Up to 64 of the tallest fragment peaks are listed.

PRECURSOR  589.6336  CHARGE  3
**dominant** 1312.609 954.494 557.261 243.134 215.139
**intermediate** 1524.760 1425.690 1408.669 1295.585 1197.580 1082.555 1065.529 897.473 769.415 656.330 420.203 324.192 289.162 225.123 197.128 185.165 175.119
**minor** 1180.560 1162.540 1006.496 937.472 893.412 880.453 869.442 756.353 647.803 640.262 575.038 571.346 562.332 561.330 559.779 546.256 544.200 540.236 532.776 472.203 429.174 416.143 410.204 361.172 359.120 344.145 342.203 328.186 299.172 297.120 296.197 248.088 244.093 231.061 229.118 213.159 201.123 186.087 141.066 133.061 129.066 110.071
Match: ELVLDDQGQLVHMNR
Match confidence: 99%
Formula: C74H123N23O25S | Precursor error: +0.5 ppm | From protein: Acetyl-CoA carboxylase 1 (ACACA, Q13085) | Residues: 1636-1650 | Observed mass: 1765.879 Da | Order not shown by the fragments: E1-L2
Marked peaks: immonium H 110.07 | y(1) 175.12 | LV-CO internal 185.17 | QG internal 186.09 | LD-CO internal 201.12 | LV internal 213.16 | a(2) 215.14 | b(2)-H2O 225.12 | LD internal 229.12 | DD internal 231.06 | b(2) 243.13 | DQ internal 244.09 | y(2) 289.16 | GQL internal 299.17 | b(3)-H2O 324.19 | VLD internal 328.19 | b(3) 342.20 | LDD internal 344.15 | DDQ internal 359.12 | DDQG internal 416.14 | y(3) 420.20 | DQGQ internal 429.17 | LDDQ internal 472.20 | y(4)-NH3 540.24 | y(4) 557.26 | y(11)-H2O²⁺ 647.80 | y(5) 656.33 | y(6) 769.42 | y(7)-NH3 880.45 | y(7) 897.47 | y(8)-NH3 937.47 | y(8) 954.49 | y(9)-NH3 1065.53 | y(9) 1082.56 | y(10)-NH3 1180.56 | y(10) 1197.58 | y(11)-NH3 1295.59 | y(11) 1312.61 | y(12)-NH3 1408.67 | y(12) 1425.69 | y(13) 1524.76

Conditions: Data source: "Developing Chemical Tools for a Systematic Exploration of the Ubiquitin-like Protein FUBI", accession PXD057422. Sample: Homo sapiens. The sample: strain: HEK293T; material: cell lysate pulldown; extract: neutravidin affinity pulldown. The protein sample was treated with trypsin for digestion. Source instrument: Orbitrap Exploris 480. Fragments with a clear isotope pattern were recalculated as singly charged ions.